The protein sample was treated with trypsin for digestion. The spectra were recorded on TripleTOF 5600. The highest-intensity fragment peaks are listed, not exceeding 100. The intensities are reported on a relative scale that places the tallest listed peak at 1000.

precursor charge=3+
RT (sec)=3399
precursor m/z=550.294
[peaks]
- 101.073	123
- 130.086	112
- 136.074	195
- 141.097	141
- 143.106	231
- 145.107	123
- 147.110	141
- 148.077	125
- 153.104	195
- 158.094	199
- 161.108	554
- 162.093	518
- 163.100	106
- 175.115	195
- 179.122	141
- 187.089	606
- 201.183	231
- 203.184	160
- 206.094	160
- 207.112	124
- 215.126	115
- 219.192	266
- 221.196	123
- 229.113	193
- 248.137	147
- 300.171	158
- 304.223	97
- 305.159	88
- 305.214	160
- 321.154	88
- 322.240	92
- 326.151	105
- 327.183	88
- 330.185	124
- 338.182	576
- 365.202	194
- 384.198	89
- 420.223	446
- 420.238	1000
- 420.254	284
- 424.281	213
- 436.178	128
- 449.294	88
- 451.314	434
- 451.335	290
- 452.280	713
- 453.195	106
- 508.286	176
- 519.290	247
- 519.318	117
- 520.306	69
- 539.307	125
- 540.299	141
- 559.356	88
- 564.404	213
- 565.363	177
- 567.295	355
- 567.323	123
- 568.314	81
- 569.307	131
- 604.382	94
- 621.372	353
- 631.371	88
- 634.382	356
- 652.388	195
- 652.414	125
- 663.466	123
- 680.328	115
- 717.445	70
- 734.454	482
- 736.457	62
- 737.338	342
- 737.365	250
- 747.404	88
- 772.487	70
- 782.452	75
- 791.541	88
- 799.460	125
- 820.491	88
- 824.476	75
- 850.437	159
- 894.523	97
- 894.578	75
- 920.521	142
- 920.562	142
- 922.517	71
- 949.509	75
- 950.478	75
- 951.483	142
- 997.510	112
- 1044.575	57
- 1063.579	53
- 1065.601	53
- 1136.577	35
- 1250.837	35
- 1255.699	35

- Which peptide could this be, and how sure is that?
  [iTRAQ8plex]-FLSFIGNLDYR, 99%

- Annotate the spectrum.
  136.074: Imm-Y, 158.094: y1-17, 175.115: y1, 305.214: cleaved tag, 321.154: y2-17, 338.182: y2, 424.281: a1, 436.178: y3-17, 452.280: b1, 453.195: y3, 565.363: b2, 634.382: b3-18, 652.388: b3, 680.328: y5, 737.365: y6, 799.460: b4, 850.437: y7, 894.523: b5-18, 997.510: y8, 1065.601: b7-18

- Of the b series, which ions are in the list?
  b1, b2, b3 and b4.